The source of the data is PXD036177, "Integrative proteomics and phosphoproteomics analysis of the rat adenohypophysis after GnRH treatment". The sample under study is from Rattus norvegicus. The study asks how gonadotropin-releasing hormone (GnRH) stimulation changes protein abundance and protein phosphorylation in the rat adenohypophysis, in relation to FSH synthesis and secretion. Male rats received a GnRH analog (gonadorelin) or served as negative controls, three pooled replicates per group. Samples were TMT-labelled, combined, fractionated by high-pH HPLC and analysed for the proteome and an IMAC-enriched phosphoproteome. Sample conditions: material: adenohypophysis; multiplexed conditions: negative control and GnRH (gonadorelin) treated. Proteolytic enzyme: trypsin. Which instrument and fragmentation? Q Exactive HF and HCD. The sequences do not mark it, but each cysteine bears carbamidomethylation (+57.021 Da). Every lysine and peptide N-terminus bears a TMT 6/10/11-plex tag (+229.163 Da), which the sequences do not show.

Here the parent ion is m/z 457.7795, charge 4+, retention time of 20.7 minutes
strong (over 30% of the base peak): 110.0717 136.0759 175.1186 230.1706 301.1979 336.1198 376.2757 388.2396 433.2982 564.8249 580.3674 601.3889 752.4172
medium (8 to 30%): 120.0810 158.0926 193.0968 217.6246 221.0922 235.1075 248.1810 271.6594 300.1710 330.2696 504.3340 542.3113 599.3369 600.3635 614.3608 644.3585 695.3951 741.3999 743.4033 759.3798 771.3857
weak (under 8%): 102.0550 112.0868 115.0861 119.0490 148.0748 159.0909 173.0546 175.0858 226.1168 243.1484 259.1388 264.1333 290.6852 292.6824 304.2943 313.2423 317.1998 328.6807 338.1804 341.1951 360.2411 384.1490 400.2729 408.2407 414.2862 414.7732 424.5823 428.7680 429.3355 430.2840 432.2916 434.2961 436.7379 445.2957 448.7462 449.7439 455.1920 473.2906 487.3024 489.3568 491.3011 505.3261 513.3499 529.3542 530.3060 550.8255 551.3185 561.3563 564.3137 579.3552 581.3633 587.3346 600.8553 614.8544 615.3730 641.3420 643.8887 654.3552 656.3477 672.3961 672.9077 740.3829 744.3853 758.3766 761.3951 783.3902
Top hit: SAPGGGN[+0.9840]KVPQK
Confidence: 0.98
PTMs: deamidation on N7; Theoretical neutral mass: 1827.0823 Da; Explained intensity: 39%; Backbone bonds with an ion: 11 of 11; Protein's organism: Rattus norvegicus
Annotated peaks:
| m/z | ion |
|---|---|
| 376.28 | y1 |
| 504.33 | y2 |
| 601.39 | y3 |
| 301.20 | y3(2+) |
| 529.35 | y5(2+) |
| 615.37 | y7(2+) |
| 643.89 | y8(2+) |
| 672.40 | y9(2+) |
| 317.20 | b1 |
| 388.24 | b2 |
| 542.31 | b4 |
| 599.34 | b5 |
| 656.35 | b6 |
| 771.39 | b7 |
| 564.82 | b8(2+) |
| 614.36 | b9(2+) |
| 487.30 | y2-NH3 |
| 292.68 | y3-NH3(2+) |
| 360.24 | a2 |
| 226.12 | int(APG) |
| 384.15 | int(PGGGN[+0.9840]) |
| 587.33 | int(GGN[+0.9840]K) |
| 230.17 | intact tag |